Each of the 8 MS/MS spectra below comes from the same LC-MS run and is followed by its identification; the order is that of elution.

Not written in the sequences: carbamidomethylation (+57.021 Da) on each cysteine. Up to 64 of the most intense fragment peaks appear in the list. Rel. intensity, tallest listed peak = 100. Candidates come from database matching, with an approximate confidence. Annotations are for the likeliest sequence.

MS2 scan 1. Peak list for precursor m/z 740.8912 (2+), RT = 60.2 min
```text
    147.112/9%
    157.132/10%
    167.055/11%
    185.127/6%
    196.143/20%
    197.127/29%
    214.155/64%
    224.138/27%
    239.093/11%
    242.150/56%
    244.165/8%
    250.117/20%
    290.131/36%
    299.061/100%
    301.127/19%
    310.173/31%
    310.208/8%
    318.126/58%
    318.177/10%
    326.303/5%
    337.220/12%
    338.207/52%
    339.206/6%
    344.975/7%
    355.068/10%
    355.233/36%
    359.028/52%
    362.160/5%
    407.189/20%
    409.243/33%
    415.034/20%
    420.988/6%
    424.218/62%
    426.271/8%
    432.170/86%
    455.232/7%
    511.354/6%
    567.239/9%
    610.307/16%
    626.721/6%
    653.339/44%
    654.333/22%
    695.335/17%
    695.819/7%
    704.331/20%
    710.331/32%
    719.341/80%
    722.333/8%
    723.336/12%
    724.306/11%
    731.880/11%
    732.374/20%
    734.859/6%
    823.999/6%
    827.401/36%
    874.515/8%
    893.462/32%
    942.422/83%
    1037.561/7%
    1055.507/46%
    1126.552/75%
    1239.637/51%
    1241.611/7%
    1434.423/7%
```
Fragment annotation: 147.112: y1 | 318.177: y3 | 455.232: y4 | 653.339: y6 | 827.401: y8 | 942.422: y9 | 1055.507: y10 | 1126.552: y11 | 1239.637: y12 | 242.150: b2 | 355.233: b3 | 426.271: b4 | 723.336: y7-NH3 | 224.138: b2-H2O | 337.220: b3-H2O | 338.207: b3-NH3 | 409.243: b4-NH3 | 214.155: a2 | 731.880: prec-H2O++ | 732.374: prec-NH3++ | 157.132: int. IA-CO | 185.127: int. IA
Top candidate: QLIAIDSSPTHGNK (confident, 99%)
Chemical formula: C63H105N19O22; Error: -0.2 ppm; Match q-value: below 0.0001; Protein match: Succinyl-diaminopimelate desuccinylase (B9G79_17645, A0A1Z3NCR9); Measured neutral mass: 1479.768 Da; Stretches of unproven order: Q1-L2, P9-T10, G12-N13

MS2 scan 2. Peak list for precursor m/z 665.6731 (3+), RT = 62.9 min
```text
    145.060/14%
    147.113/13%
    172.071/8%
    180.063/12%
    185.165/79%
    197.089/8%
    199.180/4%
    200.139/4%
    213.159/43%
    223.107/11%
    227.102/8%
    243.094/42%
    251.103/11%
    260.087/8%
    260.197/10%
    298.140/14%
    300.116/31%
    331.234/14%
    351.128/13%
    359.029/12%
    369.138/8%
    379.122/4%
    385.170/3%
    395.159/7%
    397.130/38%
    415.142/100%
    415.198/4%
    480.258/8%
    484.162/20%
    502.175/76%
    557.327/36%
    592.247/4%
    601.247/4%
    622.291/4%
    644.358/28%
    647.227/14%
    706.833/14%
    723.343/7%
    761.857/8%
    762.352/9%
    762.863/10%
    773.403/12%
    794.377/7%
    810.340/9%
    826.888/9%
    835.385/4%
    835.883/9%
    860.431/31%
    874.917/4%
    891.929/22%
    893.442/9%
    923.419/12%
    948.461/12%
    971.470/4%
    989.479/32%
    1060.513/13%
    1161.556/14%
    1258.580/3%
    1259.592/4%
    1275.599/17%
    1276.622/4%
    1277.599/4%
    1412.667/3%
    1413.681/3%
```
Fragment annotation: 147.113: y1 | 260.197: y2 | 331.234: y3 | 557.327: y5 | 644.358: y6 | 773.403: y7 | 860.431: y8 | 989.479: y9 | 1060.513: y10 | 1161.556: y11 | 1275.599: y12 | 1412.667: y13 | 706.833: y13++ | 835.385: y15++ | 891.929: y16++ | 948.461: y17++ | 213.159: b2 | 971.470: y9-H2O | 1258.580: y12-NH3 | 761.857: y14-H2O++ | 762.352: y14-NH3++ | 185.165: a2 | 227.102: int. PE | 298.140: int. PEA | 385.170: int. SPEA | 1259.592: y12-NH3 isotope | 1413.681: y13 isotope
Top candidate: VLIEQHNTAESESPEAIK (confident, 99%)
Chemical formula: C85H139N23O32; Error: +0.9 ppm; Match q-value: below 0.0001; Protein match: Hydrolase (B9G79_16270, A0A1Z3NC06); Measured neutral mass: 1993.997 Da; Stretches of unproven order: E4-Q5, P14-E15

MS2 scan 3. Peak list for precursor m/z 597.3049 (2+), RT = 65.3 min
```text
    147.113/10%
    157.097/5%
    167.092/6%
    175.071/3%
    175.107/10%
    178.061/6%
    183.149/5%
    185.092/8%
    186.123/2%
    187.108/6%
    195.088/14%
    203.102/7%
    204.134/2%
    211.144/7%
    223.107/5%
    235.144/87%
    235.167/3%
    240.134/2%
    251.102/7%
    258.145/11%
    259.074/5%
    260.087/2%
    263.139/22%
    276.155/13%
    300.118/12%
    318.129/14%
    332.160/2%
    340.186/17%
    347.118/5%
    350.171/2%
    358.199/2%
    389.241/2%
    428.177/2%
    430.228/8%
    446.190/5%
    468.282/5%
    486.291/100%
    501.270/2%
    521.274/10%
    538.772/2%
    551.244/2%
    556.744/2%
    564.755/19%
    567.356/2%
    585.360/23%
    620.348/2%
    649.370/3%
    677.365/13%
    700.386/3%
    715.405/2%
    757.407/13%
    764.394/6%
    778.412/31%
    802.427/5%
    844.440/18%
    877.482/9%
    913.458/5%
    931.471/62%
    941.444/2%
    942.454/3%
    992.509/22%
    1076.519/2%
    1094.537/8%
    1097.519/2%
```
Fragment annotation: 147.113: y1 | 276.155: y2 | 389.241: y3 | 486.291: y4 | 585.360: y5 | 700.386: y6 | 757.407: y7 | 844.440: y8 | 931.471: y9 | 1094.537: y10 | 263.139: b2 | 350.171: b3 | 258.145: y2-H2O | 468.282: y4-H2O | 913.458: y9-H2O | 1076.519: y10-H2O | 332.160: b3-H2O | 235.144: a2 | 175.071: int. SS | 183.149: int. PL-CO | 211.144: int. PL | 223.107: int. YS-CO | 251.102: int. YS | 260.087: int. SGD | 340.186: int. PLE | 347.118: int. SSGD
Top candidate: VYSSGDVPLEK (confident, 99%)
Chemical formula: C53H84N12O19; Error: -1.9 ppm; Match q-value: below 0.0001; Protein match: Cell wall surface anchor family protein (Bd2740, Q6MJN2); Measured neutral mass: 1192.595 Da; Stretches of unproven order: none

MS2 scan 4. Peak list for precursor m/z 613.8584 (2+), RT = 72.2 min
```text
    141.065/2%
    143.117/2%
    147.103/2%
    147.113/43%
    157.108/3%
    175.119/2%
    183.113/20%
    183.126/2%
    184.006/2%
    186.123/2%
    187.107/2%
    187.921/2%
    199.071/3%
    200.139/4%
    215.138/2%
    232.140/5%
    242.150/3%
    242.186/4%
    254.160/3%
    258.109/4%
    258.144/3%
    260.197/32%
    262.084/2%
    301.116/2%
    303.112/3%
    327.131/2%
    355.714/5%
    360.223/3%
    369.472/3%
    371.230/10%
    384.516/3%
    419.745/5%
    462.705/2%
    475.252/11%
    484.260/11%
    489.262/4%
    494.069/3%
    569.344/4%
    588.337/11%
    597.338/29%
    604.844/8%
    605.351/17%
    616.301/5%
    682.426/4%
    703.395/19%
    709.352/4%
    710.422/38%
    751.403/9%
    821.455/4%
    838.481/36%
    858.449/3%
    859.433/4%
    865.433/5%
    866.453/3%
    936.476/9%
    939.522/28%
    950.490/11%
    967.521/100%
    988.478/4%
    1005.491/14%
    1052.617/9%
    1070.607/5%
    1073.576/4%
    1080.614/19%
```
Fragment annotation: 147.113: y1 | 260.197: y2 | 1070.607: y9 | 254.160: b2 | 484.260: b4 | 597.338: b5 | 710.422: b6 | 355.714: b6++ | 838.481: b7 | 419.745: b7++ | 967.521: b8 | 1080.614: b9 | 242.186: y2-H2O | 371.230: y3-H2O | 1052.617: y9-H2O | 821.455: b7-NH3 | 950.490: b8-NH3 | 475.252: b8-H2O++ | 569.344: a5 | 682.426: a6 | 939.522: a8 | 605.351: prec-NH3++ | 215.138: int. TL | 242.150: int. LQ | 258.109: int. QE
Top candidate: RPETLLQEIK (confident, 99%)
Chemical formula: C54H95N15O17; Error: -0.6 ppm; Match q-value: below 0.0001; Protein match: PLD phosphodiesterase domain-containing protein (B9G79_01555, A0A1Z3N4E1); Measured neutral mass: 1225.702 Da; Stretches of unproven order: E3-T4

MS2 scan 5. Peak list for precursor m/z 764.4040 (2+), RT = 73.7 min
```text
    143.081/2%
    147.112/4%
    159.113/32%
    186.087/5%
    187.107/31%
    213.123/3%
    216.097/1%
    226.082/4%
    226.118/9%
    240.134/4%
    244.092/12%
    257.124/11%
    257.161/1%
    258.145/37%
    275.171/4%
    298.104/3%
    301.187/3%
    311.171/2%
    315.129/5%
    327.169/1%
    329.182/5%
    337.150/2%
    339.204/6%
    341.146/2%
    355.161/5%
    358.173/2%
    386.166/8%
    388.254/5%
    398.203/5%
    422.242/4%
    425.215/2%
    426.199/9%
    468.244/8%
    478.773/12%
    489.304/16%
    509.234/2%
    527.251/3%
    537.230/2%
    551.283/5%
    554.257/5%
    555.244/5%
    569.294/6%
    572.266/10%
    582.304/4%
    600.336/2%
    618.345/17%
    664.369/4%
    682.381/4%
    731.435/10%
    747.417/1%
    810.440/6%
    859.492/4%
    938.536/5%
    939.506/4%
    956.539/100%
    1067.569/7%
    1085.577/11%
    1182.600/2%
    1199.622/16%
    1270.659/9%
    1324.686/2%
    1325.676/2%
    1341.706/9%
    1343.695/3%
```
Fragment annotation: 147.112: y1 | 275.171: y2 | 388.254: y3 | 489.304: y4 | 618.345: y5 | 731.435: y6 | 859.492: y7 | 956.539: y8 | 478.773: y8++ | 1085.577: y9 | 1199.622: y10 | 1270.659: y11 | 1341.706: y12 | 187.107: b2 | 258.145: b3 | 329.182: b4 | 572.266: b6 | 257.161: y2-H2O | 600.336: y5-H2O | 938.536: y8-H2O | 939.506: y8-NH3 | 1067.569: y9-H2O | 1182.600: y10-NH3 | 240.134: b3-H2O | 311.171: b4-H2O | 425.215: b5-H2O | 426.199: b5-NH3 | 554.257: b6-H2O | 555.244: b6-NH3 | 159.113: a2 | 301.187: a4 | 143.081: int. AA | 186.087: int. AN | 216.097: int. NE-CO | 226.082: int. NE-H2O | 226.118: int. PQ | 244.092: int. NE | 257.124: int. AAN | 315.129: int. ANE | 337.150: int. EPQ-H2O | 339.204: int. PQI | 341.146: int. NEP | 355.161: int. EPQ | 386.166: int. AANE | 468.244: int. EPQI | 569.294: int. PQIET | 682.381: int. PQIETL
Top candidate: SVAANEPQIETLQK (confident, 99%)
Chemical formula: C65H110N18O24; Error: -0.4 ppm; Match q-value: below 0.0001; Protein match: 5'-nucleotidase (B9G79_01750, A0A1Z3N4G9); Measured neutral mass: 1526.793 Da; Stretches of unproven order: S1-V2

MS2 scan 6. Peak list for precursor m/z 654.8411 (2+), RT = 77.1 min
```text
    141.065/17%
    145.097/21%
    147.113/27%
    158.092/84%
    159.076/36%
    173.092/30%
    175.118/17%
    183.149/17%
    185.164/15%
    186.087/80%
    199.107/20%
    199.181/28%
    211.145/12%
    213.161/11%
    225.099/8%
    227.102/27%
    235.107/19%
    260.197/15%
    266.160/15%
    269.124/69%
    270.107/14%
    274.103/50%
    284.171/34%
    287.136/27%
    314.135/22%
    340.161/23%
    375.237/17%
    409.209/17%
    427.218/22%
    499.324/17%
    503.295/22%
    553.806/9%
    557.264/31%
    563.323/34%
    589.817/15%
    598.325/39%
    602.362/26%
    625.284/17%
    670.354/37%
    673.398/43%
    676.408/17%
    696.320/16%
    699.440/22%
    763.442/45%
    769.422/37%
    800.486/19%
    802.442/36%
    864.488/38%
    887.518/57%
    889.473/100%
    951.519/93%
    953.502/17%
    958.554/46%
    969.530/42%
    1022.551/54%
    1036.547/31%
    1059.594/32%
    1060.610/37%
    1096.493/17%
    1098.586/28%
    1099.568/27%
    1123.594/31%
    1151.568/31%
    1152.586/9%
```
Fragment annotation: 147.113: y1 | 260.197: y2 | 563.323: y5 | 676.408: y6 | 763.442: y7 | 864.488: y8 | 951.519: y9 | 1022.551: y10 | 1123.594: y11 | 186.087: b2 | 287.136: b3 | 499.324: y5-CH4SO | 699.440: y7-CH4SO | 800.486: y8-CH4SO | 887.518: y9-CH4SO | 958.554: y10-CH4SO | 269.124: b3-H2O | 270.107: b3-NH3 | 340.161: b4-H2O | 158.092: a2
Top candidate: NATASTSLGM[+15.9949]VLK (fairly confident, 90%)
Chemical formula: C54H97N15O20S; Error: -6.0 ppm; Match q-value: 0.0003; Protein match: VWFA domain-containing protein (B9G79_15300, A0A1Z3NBI4); Measured neutral mass: 1307.668 Da; Stretches of unproven order: N1-A2, G9-V11
Another precursor seems to contribute: LPESLVLGTDHK (2+, m/z 654.86): 211.145: b2 | 284.171: y2 | 427.218: b4 | 670.354: y6 | 769.422: y7 | 1098.586: y10

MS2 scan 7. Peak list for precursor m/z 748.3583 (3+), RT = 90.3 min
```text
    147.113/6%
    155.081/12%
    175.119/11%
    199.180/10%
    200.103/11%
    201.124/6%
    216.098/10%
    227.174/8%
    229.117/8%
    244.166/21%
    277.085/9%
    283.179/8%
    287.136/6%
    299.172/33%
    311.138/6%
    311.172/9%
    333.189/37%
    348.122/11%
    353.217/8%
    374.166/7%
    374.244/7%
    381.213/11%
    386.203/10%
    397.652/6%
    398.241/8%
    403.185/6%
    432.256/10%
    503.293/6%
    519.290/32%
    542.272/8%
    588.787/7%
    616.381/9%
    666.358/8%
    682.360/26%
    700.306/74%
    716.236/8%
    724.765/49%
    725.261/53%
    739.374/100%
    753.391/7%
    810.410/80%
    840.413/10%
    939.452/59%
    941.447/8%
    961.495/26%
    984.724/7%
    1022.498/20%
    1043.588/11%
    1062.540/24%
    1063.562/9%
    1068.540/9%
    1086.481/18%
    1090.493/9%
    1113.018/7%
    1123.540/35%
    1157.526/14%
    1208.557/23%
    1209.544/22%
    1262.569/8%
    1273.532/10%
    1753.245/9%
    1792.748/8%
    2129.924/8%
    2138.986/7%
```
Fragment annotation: 175.119: y1 | 333.189: y3 | 432.256: y4 | 519.290: y5 | 682.360: y6 | 739.374: y7 | 810.410: y8 | 939.452: y9 | 1086.481: y10 | 1157.526: y11 | 1022.498: y20++ | 200.103: b2 | 299.172: b3 | 398.241: b4 | 1208.557: y12-CH4SO | 381.213: b4-NH3 | 666.358: b7-H2O | 753.391: b8-H2O | 840.413: b9-H2O | 1068.540: b11-H2O | 201.124: int. SL | 216.098: int. QS | 229.117: int. LD | 277.085: int. M[+15.9949]E | 287.136: int. SAQ | 348.122: int. AM[+15.9949]E | 374.166: int. SAQS | 386.203: int. VSAQ | 403.185: int. SSLD
Top candidate: QAVVSAQSSLDAM[+15.9949]EAGYSVGTR (confident, 99%)
Chemical formula: C92H151N27O36S; Error: -0.2 ppm; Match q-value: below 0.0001; Protein match: Outer membrane protein TolC (tolC, P02930); Measured neutral mass: 2242.053 Da; Stretches of unproven order: Q1-A2, S5-D11, G20-T21

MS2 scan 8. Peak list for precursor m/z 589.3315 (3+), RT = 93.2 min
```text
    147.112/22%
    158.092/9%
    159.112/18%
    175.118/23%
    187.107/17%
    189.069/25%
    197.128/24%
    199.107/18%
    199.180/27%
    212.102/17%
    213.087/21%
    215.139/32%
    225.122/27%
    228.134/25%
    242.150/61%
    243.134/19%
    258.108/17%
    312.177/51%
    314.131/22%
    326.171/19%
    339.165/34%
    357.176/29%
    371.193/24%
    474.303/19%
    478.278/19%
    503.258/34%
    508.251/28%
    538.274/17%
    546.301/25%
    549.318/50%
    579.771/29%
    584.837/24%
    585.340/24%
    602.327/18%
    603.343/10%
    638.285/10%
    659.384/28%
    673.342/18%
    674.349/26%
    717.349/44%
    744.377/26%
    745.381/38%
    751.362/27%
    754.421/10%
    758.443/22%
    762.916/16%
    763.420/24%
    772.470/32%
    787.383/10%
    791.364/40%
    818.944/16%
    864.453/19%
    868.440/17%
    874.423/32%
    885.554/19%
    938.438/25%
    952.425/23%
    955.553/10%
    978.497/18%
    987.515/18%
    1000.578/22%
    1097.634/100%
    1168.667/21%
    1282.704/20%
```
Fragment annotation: 147.112: y1 | 546.301: y4 | 659.384: y5 | 772.470: y6 | 885.554: y7 | 1000.578: y8 | 1097.634: y9 | 549.318: y9++ | 1168.667: y10 | 584.837: y10++ | 1282.704: y11 | 762.916: y13++ | 242.150: b2 | 371.193: b3 | 225.122: b2-NH3 | 326.171: int. PDI | 339.165: int. ELN-H2O | 357.176: int. ELN | 585.340: y10++ isotope | 763.420: y13++ isotope
Top candidate: LQELNAPDIIIRNEK (confident, 99%)
Chemical formula: C77H132N22O25; Error: -0.4 ppm; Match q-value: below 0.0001; Protein match: DNA-directed RNA polymerase subunit beta' (rpoC, Q6MJ10); Measured neutral mass: 1764.973 Da; Stretches of unproven order: L1-Q2, R12-E14

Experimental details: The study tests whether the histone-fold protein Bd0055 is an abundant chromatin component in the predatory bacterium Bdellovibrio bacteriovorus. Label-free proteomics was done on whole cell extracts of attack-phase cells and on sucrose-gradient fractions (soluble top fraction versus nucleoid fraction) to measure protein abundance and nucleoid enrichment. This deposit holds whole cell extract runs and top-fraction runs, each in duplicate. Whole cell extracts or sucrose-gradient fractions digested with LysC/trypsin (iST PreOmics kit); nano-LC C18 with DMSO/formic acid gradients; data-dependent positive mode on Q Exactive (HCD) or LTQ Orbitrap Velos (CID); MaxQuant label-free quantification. Sample conditions: organism: Bdellovibrio bacteriovorus; material: cells; extract: whole cell extract; method: Q Exactive, HCD, 120 min gradient. Enzyme: trypsin. Ions fragmented via HCD.